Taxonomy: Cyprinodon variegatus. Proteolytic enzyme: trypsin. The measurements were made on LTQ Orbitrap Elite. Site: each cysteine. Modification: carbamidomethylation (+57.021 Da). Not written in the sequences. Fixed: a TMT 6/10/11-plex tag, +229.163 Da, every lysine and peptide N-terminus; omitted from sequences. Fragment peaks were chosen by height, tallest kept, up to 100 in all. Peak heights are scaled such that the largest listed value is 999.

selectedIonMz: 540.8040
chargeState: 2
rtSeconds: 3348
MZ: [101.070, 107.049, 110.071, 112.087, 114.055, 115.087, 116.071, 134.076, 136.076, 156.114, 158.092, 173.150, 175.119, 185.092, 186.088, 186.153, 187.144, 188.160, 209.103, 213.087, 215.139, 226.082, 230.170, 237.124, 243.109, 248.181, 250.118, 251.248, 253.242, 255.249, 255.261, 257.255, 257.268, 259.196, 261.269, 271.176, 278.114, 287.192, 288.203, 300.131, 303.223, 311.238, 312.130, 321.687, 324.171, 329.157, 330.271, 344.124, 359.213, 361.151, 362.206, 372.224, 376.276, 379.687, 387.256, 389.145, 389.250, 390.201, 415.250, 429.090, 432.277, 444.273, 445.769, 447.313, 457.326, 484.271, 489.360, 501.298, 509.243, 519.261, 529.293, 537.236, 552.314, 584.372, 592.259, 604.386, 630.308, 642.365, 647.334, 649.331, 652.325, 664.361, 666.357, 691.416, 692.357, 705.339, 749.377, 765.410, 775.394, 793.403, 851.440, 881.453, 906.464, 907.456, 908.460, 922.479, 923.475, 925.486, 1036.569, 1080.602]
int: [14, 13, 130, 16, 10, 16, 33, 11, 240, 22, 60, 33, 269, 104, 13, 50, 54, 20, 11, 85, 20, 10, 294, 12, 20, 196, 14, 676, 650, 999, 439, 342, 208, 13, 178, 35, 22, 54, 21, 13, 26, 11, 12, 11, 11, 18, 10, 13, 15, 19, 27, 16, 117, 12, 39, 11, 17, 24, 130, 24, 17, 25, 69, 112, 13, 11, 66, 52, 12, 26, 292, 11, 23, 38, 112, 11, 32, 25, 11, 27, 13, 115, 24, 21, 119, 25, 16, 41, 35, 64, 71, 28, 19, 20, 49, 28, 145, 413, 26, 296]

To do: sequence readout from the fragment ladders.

The precursor sits at m/z 540.8040 with charge 2+, so the neutral mass is 1079.593 Da.

y series, reading in from the C-terminus, initial value water plus a proton (19.018):
y1 175.119: +156.101 = R
y2 288.203: +113.084 = L/I
y3 389.250: +101.047 = T
y4 552.314: +163.064 = Y
y5 666.357: +114.043 = N
Subtract the last y ion from the whole peptide (MH+): 414.24 = tentatively A + N, or G + Q, after taking off the terminal +229.16, order unknown

b series, read from the N-terminus, starting from a proton (1.007):
b1 287.192: +286.185 = G with the terminal +229.16
b2 415.250: +128.058 = Q
b3 529.293: +114.043 = N
b4 692.357: +163.064 = Y
b5 793.403: +101.046 = T
Delta (MH+ - H2O - last b): 269.19 = tentatively L/I + R, order unknown

Spectrum assigned to GQNYTLR (calc. 1079.593 Da). Note that the steps do not separate L from I.

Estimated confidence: very high, 99%
Fragment annotation: p at 1080.602, tag ion at 230.170, b3 at 529.293, y1 at 175.119, Imm-Y at 136.076, b2 at 415.250, b4 at 692.357, a4 at 664.361, b5 at 793.403, y1-17 at 158.092, b1 at 287.192, a3 at 501.298, a5 at 765.410, a2 at 387.256, y2-17 at 271.176, b5-18 at 775.394, y5-17 at 649.331, y5 at 666.357, y4 at 552.314, y2 at 288.203, y3 at 389.250, y3-17 at 372.224, Imm-R-17 at 112.087, Imm-Q at 101.070, a1 at 259.196